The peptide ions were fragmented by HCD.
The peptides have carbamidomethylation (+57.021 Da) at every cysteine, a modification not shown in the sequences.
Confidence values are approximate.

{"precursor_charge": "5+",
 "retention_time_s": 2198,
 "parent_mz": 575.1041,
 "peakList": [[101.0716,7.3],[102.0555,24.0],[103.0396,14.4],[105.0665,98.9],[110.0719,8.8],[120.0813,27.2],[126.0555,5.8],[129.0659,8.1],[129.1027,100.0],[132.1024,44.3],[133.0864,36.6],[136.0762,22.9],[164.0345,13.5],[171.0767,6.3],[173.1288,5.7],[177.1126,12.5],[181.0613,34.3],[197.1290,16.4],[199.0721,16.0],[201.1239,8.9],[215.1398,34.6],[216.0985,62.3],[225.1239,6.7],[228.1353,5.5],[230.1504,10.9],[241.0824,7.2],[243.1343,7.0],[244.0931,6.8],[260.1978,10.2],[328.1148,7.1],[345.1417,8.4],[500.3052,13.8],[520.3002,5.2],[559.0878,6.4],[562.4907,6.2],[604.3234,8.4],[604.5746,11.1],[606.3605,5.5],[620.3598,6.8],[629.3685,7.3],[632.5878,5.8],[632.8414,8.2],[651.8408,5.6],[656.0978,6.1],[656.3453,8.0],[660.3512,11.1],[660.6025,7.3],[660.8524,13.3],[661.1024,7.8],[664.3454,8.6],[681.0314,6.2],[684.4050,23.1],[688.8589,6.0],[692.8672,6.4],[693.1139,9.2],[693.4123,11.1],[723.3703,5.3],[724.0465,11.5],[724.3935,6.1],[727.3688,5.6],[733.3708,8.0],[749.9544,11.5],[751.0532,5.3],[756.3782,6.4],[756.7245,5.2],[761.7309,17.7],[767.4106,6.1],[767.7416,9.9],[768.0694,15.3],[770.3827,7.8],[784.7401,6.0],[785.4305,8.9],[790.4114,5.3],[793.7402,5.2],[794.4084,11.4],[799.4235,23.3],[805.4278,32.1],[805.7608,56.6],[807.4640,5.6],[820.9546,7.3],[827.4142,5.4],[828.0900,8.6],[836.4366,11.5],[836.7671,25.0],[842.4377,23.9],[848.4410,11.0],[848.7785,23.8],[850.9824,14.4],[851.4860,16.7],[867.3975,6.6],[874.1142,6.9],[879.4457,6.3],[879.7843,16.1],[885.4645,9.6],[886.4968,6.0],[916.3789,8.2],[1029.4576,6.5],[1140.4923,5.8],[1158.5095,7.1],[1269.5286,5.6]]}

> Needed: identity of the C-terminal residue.
That is leucine or isoleucine (L/I).

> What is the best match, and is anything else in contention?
{"SQELNERNEASDLLERLREEVTKL": 0.99}

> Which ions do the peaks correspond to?
216.10: b2, 805.76: y20+++ isotope, 132.10: y1, 805.43: y20+++, 102.06: E immonium, 684.41: y11-H2O++, 851.49: y14++ isotope, 199.07: b2-NH3, 768.07: y19+++ 2nd isotope, 850.98: y14++, 500.31: y12+++, 749.95: y12++, 693.41: y11++, 260.20: y2, 767.74: y19+++ isotope, 345.14: b3, 101.07: Q immonium, 328.11: b3-NH3, 724.39: y18+++, 767.41: y19+++, 886.50: y15++, 807.46: y13++

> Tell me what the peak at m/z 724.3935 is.
m/z 724.3935 corresponds to y18+++, i.e. the last 18 residues (RNEASDLLERLREEVTKL), charge 3+.

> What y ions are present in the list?
y1, y2, y11, y12, y13, y14, y15, y18, y19 and y20.